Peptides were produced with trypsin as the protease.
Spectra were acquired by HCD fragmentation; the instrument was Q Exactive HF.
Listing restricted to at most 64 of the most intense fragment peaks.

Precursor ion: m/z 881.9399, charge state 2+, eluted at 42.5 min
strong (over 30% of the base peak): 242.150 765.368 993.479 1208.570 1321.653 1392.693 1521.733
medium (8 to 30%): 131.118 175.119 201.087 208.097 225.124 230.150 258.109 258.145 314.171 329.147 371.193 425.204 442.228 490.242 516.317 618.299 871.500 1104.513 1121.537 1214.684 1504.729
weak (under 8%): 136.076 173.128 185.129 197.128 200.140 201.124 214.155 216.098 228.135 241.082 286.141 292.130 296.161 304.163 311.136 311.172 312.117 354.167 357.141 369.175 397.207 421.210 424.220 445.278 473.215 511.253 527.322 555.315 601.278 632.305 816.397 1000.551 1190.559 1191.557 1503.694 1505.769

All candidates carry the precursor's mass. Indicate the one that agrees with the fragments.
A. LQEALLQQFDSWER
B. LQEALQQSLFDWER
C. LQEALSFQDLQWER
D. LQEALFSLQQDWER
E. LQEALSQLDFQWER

E

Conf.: 99%
Fragment assignments:
1208.57  y(9)+
242.15  b(2)+
765.37  y(5)+
1521.73  y(12)+
1321.65  y(10)+
993.48  y(7)+
1392.69  y(11)+
1121.54  y(8)+
371.19  b(3)+
225.12  b(2)-NH3+
329.15  internal QEA
442.23  b(4)+
175.12  y(1)+
490.24  y(3)+
258.11  internal QE
425.20  b(4)-NH3+
618.30  y(4)+
201.09  internal EA
314.17  internal EAL
1104.51  y(8)-NH3+
304.16  y(2)+
1191.56  y(9)-H2O+ M+1
555.32  b(5)+
311.14  internal QEA-H2O
173.13  internal LS-CO
1190.56  y(9)-H2O+
296.16  internal EAL-H2O
601.28  y(4)-NH3+
354.17  b(3)-NH3+
216.10  internal SQ
424.22  b(4)-H2O+
214.16  a(2)+
473.22  y(3)-NH3+
816.40  y(13)-H2O++
185.13  internal AL
527.32  a(5)+
201.12  internal LS